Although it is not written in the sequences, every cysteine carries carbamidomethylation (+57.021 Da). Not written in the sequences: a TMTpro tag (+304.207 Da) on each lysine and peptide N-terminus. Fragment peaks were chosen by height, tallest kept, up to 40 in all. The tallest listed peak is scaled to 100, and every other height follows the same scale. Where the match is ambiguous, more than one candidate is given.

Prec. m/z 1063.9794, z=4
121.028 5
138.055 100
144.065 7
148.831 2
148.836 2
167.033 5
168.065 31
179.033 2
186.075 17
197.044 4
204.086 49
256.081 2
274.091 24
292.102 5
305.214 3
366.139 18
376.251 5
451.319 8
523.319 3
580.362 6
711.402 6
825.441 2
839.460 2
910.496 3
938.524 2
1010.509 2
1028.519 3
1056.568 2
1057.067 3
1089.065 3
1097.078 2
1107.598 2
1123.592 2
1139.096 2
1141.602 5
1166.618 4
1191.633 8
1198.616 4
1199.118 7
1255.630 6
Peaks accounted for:
* 451.32 = y1
* 580.36 = y2
* 711.40 = y3
* 839.46 = y4
* 910.50 = y5
* 1255.63 = y8
* 376.25 = b1
* 523.32 = b2
* 825.44 = b5
* 938.52 = b6
* 1191.63 = y8-CH4SO
* 138.06 = ox HexNAc fragment
* 144.07 = ox HexNAc fragment
* 168.07 = ox HexNAc-2H2O
* 186.08 = ox HexNAc-H2O
* 204.09 = ox HexNAc
* 274.09 = ox NeuAc-H2O
* 292.10 = ox NeuAc
* 366.14 = ox HexHexNAc
* 1097.08 = Y0(2+)
* 1198.62 = Y1(2+)
* 305.21 = cleaved tag
* 1199.12 = Y1(2+) M+1
Best candidate: AFNSTLPTM(+15.99)AQMEK carrying about 2060 Da of N-glycan of unsettled composition (confidence 0.90)

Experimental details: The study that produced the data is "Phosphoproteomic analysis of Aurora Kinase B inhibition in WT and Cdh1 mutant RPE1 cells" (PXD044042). The sample analysed here came from Homo sapiens. Conditions of this sample: strain: RPE1; material: cells; tmt mix: wild type and Cdh1 mutant, barasertib and untreated. The digest was prepared with trypsin. Mass spectrometer Orbitrap Eclipse, fragmentation HCD.